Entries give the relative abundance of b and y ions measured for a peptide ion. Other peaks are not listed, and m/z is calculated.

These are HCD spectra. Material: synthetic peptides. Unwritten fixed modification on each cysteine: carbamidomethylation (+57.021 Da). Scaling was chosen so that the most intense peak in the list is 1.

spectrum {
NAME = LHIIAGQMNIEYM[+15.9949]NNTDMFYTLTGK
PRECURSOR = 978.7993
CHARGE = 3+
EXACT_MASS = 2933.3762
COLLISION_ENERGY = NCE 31
Peak m/z | Relative intensity | ion
147.113 | 0.20 | y1
204.134 | 0.64 | y2
251.150 | 1.00 | b2
305.182 | 0.71 | y3
364.234 | 0.76 | b3
418.266 | 0.36 | y4
477.318 | 0.18 | b4
489.763 | 0.17 | b9²⁺
519.314 | 0.45 | y5
546.305 | 0.18 | b10²⁺
548.355 | 0.30 | b5
682.377 | 0.30 | y6
733.436 | 0.58 | b7
829.445 | 0.23 | y7
864.476 | 0.34 | b8
978.519 | 0.69 | b9
978.940 | 0.19 | y16²⁺
1220.646 | 0.52 | b11
}

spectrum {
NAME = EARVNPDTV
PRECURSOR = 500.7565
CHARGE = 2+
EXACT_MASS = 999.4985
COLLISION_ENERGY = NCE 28
Peak m/z | Relative intensity | ion
118.086 | 0.19 | y1
201.087 | 0.01 | b2
219.134 | 0.44 | y2
285.653 | 0.03 | b5²⁺
334.180 | 0.03 | b6²⁺
357.188 | 0.07 | b3
391.693 | 0.06 | b7²⁺
431.214 | 0.10 | y4
442.217 | 0.23 | b8²⁺
456.257 | 0.06 | b4
545.257 | 0.01 | y5
570.299 | 1.00 | b5
667.352 | 0.02 | b6
782.379 | 0.75 | b7
871.463 | 0.01 | y8
883.427 | 0.17 | b8
}

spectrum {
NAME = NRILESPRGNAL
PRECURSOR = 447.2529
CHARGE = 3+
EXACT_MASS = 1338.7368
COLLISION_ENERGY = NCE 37
Peak m/z | Relative intensity | ion
132.102 | 0.45 | y1
203.139 | 0.07 | y2
271.151 | 0.27 | b2
384.235 | 0.24 | b3
483.778 | 0.12 | b8²⁺
497.319 | 0.23 | b4
512.288 | 0.10 | b9²⁺
530.305 | 0.02 | y5
569.310 | 1.00 | b10²⁺
604.828 | 0.14 | b11²⁺
626.362 | 0.37 | b5
627.357 | 0.25 | y6
713.394 | 0.17 | b6
714.389 | 0.16 | y7
843.432 | 0.03 | y8
1137.612 | 0.03 | b10
}

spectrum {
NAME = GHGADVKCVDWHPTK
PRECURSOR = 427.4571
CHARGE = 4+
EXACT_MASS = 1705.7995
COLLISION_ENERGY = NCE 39
Peak m/z | Relative intensity | ion
147.113 | 0.32 | y1
173.110 | 0.04 | y3²⁺
195.088 | 1.00 | b2
241.640 | 0.04 | y4²⁺
248.160 | 0.44 | y2
252.109 | 0.24 | b3
323.146 | 0.10 | b4
334.679 | 0.05 | y5²⁺
345.213 | 0.74 | y3
390.862 | 0.01 | y9³⁺
438.173 | 0.35 | b5
482.272 | 0.08 | y4
520.235 | 0.02 | b10²⁺
521.742 | 0.02 | y8²⁺
537.242 | 0.11 | b6
665.337 | 0.01 | b7
668.352 | 0.06 | y5
783.378 | 0.11 | y6
882.447 | 0.03 | y7
1042.477 | 0.02 | y8
}

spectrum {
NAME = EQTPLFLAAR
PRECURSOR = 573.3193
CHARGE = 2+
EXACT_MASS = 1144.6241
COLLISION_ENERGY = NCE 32
Peak m/z | Relative intensity | ion
175.119 | 0.05 | y1
246.156 | 0.05 | y2
258.108 | 0.17 | b2
289.176 | 0.01 | y5²⁺
317.193 | 0.15 | y3
345.719 | 0.01 | y6²⁺
359.156 | 0.05 | b3
394.245 | 0.26 | y7²⁺
430.277 | 0.22 | y4
444.769 | 0.06 | y8²⁺
577.346 | 0.41 | y5
690.430 | 0.15 | y6
787.482 | 1.00 | y7
888.530 | 0.33 | y8
}